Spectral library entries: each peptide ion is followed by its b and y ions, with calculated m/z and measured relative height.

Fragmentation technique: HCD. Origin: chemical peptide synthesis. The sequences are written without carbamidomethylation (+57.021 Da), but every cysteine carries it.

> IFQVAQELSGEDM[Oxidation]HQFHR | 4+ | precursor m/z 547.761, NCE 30
175.12;1194[y1] 261.16;919[b2]
312.18;913[y2] 389.22;2629[b3]
420.51;592[y10^3] 436.20;1157[y6^2]
459.25;1078[y3] 488.29;1478[b4]
493.72;698[y7^2] 559.32;1094[b5]
586.75;3879[y9^2] 630.26;10000[y10^2]
686.81;2620[y11^2] 724.36;671[y5]
751.33;1688[y12^2] 816.43;1534[b7]
850.88;658[y14^2]

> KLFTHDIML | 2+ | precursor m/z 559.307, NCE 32
132.10;1753[y1] 242.19;409[b2]
263.14;3228[y2] 314.18;421[b5^2]
371.70;10000[b6^2] 389.25;289[b3]
428.24;3687[b7^2] 490.30;221[b4]
493.76;1223[b8^2] 627.36;662[b5]
628.31;531[y5] 729.36;383[y6]
742.39;5972[b6] 855.47;3838[b7]
876.43;467[y7] 986.51;931[b8]
989.51;418[y8]

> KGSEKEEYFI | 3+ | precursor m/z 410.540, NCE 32
132.10;10000[y1] 186.12;832[b2]
279.17;876[y2] 330.17;506[b6^2]
394.69;1482[b7^2] 402.20;1491[b4]
476.22;2155[b8^2] 530.29;1502[b5]
549.76;470[b9^2] 659.34;734[b6]
788.38;1700[b7] 951.44;689[b8]

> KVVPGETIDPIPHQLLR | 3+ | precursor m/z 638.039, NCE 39
175.12;2013[y1] 228.17;587[b2]
288.20;346[y2] 327.24;2075[b3]
333.71;2369[y5^2] 382.23;2339[y6^2]
401.29;819[y3] 470.26;598[b9^2]
487.30;120[y8^2] 529.35;2305[y4]
610.36;445[b6] 666.40;1412[y5]
711.40;637[b7] 763.46;10000[y6]
824.49;181[b8] 876.54;376[y7]
939.51;1326[b9] 973.59;5474[y8]
1088.62;1022[y9] 1201.71;226[y10]